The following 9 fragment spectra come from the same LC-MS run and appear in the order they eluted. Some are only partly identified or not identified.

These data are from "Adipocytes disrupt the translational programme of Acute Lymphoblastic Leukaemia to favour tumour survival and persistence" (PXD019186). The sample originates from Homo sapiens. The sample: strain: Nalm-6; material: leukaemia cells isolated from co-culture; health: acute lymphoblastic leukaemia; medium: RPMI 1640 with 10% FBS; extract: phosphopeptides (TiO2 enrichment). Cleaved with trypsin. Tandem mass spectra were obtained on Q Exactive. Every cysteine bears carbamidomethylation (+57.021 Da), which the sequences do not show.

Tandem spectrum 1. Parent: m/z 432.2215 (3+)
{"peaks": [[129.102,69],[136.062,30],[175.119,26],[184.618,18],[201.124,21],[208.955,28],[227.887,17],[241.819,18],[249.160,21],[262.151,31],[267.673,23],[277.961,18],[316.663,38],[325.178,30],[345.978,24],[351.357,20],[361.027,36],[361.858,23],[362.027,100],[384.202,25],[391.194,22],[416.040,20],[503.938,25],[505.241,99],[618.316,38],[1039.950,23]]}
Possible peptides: unassigned

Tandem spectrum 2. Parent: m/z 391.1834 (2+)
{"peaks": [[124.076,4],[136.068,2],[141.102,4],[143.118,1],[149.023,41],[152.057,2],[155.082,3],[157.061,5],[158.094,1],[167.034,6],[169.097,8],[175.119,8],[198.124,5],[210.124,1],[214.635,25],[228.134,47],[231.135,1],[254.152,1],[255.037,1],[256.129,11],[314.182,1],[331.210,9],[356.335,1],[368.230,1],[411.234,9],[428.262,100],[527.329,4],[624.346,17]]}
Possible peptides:
  SS[+79.9663]VPGVR (confidence 45%)
  S[+79.9663]SVPGVR (confidence 35%)
  none of these (confidence 20%)
The doubt is over which residue is modified.
Matched peaks (best match): 155.08 (int(PG)); 157.06 (b2-H3PO4+); 158.09 (y1-NH3+); 175.12 (y1+); 214.64 (y4++); 254.15 (int(VPG)); 255.04 (b2+); 256.13 (b3-H3PO4+); 314.18 (y3-NH3+); 331.21 (y3+); 411.23 (y4-NH3+); 428.26 (y4+); 527.33 (y5+)

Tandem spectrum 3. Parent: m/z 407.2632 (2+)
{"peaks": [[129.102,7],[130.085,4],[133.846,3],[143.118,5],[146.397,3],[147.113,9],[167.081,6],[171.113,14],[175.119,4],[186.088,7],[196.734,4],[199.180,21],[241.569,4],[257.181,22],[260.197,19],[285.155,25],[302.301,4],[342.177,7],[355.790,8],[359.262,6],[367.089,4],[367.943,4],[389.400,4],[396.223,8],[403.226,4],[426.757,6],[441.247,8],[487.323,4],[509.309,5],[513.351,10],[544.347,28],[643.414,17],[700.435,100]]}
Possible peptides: no peptide assigned

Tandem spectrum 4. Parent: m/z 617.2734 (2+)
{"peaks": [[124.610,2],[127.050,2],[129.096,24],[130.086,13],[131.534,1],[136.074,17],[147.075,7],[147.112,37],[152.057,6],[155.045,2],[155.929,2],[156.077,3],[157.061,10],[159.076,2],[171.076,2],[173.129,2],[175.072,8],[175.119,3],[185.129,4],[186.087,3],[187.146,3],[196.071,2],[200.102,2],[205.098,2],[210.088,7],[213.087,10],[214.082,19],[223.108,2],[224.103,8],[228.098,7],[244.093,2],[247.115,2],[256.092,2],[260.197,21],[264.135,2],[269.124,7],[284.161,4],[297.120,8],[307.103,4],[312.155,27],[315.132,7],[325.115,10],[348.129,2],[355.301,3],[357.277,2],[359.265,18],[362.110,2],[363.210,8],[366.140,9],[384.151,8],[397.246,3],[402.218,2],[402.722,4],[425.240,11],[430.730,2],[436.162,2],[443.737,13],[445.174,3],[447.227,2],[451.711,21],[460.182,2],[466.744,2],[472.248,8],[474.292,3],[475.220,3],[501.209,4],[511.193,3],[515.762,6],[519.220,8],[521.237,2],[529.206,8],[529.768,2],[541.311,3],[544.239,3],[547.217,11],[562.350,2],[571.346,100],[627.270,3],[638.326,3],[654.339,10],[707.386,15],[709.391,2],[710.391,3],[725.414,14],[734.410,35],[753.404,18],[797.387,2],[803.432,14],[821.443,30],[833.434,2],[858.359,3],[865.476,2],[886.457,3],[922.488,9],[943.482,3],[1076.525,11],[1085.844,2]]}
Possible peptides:
  SS[+79.9663]GTSYPDVLK (confidence 65%)
  S[+79.9663]SGTSYPDVLK (confidence 30%)
The doubt is over which residue is modified.
Matched peaks (best match): 130.09 (y1-NH3+); 136.07 (immonium Y); 147.11 (y1+); 157.06 (b2-H3PO4+); 159.08 (int(GT)); 213.09 (int(PD)); 214.08 (b3-H3PO4+); 260.20 (y2+); 312.16 (int(PDV)); 315.13 (b4-H3PO4+); 359.27 (y3+); 402.22 (y7-H2O++); 425.24 (int(PDVL)); 474.29 (y4+); 475.22 (int(YPDV)); 571.35 (y5+); 734.41 (y6+); 803.43 (y7-H2O+); 821.44 (y7+); 922.49 (y8+)

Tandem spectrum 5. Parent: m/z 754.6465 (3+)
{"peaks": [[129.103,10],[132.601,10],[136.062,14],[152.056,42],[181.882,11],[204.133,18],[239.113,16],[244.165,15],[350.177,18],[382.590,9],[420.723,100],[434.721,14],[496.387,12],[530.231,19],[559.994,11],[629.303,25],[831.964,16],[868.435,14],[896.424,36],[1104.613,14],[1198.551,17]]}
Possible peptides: unassigned

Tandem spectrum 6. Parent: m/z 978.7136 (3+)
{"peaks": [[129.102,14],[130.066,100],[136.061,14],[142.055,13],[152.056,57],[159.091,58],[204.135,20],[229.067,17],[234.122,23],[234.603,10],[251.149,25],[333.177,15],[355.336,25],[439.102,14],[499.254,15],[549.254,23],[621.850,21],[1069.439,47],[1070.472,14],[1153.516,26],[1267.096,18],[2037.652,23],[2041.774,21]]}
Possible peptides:
  LHKTEDGGWEWS[+79.9663]DDEFDEESEEGK (confidence 80%)
  LHKT[+79.9663]EDGGWEWSDDEFDEESEEGK (confidence 5%)
The doubt is over which residue is modified.
Matched peaks (best match): 129.10 (y1-H2O+); 159.09 (immonium W); 204.14 (y2+); 251.15 (b2+); 333.18 (y3+); 549.25 (y5+); 1069.44 (y9+); 1153.52 (b10+)

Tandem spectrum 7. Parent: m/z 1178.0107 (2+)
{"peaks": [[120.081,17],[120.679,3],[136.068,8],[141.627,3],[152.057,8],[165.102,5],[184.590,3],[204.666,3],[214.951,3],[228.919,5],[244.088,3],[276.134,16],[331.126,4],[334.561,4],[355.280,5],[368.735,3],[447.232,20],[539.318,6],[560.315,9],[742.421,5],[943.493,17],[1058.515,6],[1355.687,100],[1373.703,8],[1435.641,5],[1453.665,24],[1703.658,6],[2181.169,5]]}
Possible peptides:
  FQSDSSSYPTVDSNS[+79.9663]LLGQSR (confidence 80%)
  FQSDSSSYPTVDS[+79.9663]NSLLGQSR (confidence 10%)
The doubt is over which residue is modified.
Matched peaks (best match): 120.08 (immonium F); 276.13 (b2+); 331.13 (int(QSD)); 447.23 (y4+); 560.32 (y5+); 742.42 (y7-H3PO4+); 943.49 (y9-H3PO4+); 1058.52 (y10-H3PO4+); 1355.69 (y13-H3PO4+); 1435.64 (y13-H2O+); 1453.67 (y13+)

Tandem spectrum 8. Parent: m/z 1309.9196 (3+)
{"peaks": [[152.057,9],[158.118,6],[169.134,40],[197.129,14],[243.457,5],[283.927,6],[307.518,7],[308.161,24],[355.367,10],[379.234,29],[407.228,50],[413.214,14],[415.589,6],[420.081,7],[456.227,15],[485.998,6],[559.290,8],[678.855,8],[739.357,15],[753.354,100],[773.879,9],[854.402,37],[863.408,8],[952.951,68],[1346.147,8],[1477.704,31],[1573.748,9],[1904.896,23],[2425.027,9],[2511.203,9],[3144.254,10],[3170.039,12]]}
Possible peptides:
  [-17.0265]-QVPVMQGTGMQGASIQGGSQPGGFS[+79.9663]PGQNQVTPQDHEK (confidence 60%)
  none of these (confidence 40%)
Matched peaks: 169.13 (int(VP-CO)); 197.13 (int(VP)); 308.16 (b3+); 379.23 (a4+); 407.23 (b4+); 413.21 (y3+); 456.23 (int(PVMQ)); 739.36 (y13++); 753.35 (y6+); 854.40 (y7+); 863.41 (b9-H2O+); 952.95 (y18-H3PO4++); 1477.70 (y13+); 1904.90 (y18-H3PO4+)

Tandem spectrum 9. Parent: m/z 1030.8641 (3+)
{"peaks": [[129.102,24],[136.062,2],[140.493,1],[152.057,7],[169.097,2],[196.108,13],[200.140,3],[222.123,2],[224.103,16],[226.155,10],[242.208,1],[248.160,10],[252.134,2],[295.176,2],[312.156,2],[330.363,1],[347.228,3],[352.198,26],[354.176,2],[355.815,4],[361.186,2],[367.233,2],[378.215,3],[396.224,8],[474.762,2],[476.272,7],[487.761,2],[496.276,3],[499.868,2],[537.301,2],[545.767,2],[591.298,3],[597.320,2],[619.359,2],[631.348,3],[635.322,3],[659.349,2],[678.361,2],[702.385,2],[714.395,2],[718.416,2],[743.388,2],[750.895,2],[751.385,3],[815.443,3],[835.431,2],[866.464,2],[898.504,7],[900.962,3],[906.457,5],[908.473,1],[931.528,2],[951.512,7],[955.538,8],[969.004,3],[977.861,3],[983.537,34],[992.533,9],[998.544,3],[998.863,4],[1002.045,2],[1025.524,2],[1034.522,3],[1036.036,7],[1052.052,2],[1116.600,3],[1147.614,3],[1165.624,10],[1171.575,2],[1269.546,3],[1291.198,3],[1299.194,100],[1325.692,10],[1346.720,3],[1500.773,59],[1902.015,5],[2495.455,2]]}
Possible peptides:
  TS[+79.9663]PKPAVVETVTTAKPQQIQALMDEVTK (confidence 70%)
  T[+79.9663]SPKPAVVETVTTAKPQQIQALMDEVTK (confidence 30%)
The doubt is over which residue is modified.
Matched peaks (best match): 129.10 (y1-H2O+); 169.10 (int(PA)); 200.14 (int(AK)); 226.16 (int(PK)); 248.16 (y2+); 347.23 (y3+); 354.18 (int(PQQ)); 367.23 (int(PAVV)); 396.22 (b4-H3PO4+); 476.27 (y4+); 496.28 (int(PAVVE)); 545.77 (b10++); 591.30 (y5+); 750.90 (y13++); 835.43 (y7+); 906.46 (y8+); 908.47 (b17++); 951.51 (y17++); 992.53 (b10-H3PO4+); 1034.52 (y9+); 1147.61 (y10+); 1165.62 (y21++); 1171.58 (b11-H2O+); 1299.19 (y24++); 1500.77 (y13+); 1902.02 (y17+)